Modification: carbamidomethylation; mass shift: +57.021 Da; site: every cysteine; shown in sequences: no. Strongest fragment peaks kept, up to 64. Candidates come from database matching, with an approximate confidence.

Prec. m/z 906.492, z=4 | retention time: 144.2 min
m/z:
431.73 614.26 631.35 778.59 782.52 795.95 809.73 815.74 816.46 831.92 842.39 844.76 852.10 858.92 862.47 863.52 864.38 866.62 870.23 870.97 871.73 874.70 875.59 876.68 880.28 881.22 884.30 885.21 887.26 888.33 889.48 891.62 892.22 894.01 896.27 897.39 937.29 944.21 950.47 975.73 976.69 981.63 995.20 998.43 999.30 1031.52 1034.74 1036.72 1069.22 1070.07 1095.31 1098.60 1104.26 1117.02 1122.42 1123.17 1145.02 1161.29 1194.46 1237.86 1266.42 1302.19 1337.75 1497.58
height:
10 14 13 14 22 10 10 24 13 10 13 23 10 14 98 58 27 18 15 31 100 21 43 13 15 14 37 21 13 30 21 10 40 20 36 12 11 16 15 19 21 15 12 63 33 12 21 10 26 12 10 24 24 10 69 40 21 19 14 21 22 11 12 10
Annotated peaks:
431.73	y8++
614.26	b6-NH3+
631.35	b6+
778.59	y15++
862.47	y8+
863.52	y8+ M+1
875.59	y17++
888.33	b17++
892.22	y26+++
944.21	y28+++
950.47	b9+
975.73	y9+
981.63	y19++
998.43	y29+++
1031.52	y30+++
1034.74	b20++
1095.31	y21++
1098.60	y32+++
1122.42	y33+++ or b22-H2O++
1145.02	y22++
1194.46	y23++
1237.86	y24++
1302.19	y25++
1337.75	y26++
Sequence: CVASNVYGVAQSVVNLIVHGPPTVSVLPEGPVHVK, 0.99
Modified residues: only the fixed ones
Bonds covered: 16 of 34
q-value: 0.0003
Stretches of unproven order: C1-A3, S4-N5, G8-V9, N15-L16, H19-G20, P21-V26, P28-K35

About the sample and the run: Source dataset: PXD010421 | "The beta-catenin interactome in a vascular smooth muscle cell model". Sample: Rattus norvegicus. Recorded for this sample: strain: A10 (ATCC CRL-1476); material: aortic vascular smooth muscle cells; medium: high glucose DMEM with 10% fetal bovine serum; treatment: rabbit serum control pull-down; extract: immunoprecipitate eluate. Digestion protease: trypsin. Instrument: LTQ Orbitrap Elite (fragmentation by CID). Fragments were measured at unit resolution, so match them within 0.5 m/z.